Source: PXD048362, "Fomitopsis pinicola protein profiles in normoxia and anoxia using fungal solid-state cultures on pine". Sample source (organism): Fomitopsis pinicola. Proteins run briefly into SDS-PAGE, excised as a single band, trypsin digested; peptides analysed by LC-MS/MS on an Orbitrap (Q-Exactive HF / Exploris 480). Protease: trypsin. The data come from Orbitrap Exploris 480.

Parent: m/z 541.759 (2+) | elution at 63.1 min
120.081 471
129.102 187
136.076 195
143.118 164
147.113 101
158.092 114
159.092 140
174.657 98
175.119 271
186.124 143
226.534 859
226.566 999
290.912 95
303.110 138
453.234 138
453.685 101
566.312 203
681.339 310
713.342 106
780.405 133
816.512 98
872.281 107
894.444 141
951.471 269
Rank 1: MGNVDIFMR [0.99]
Elemental formula: C46H75N13O13S2
Share of listed intensity explained: 37%
Bonds covered: 6 of 8
Stretches of unproven order: I6-M8
Labelled peaks:
* 175.119 = y1
* 566.312 = y4
* 681.339 = y5
* 780.405 = y6
* 894.444 = y7
* 951.471 = y8
* 303.110 = b3
* 158.092 = y1-NH3
* 120.081 = Imm-F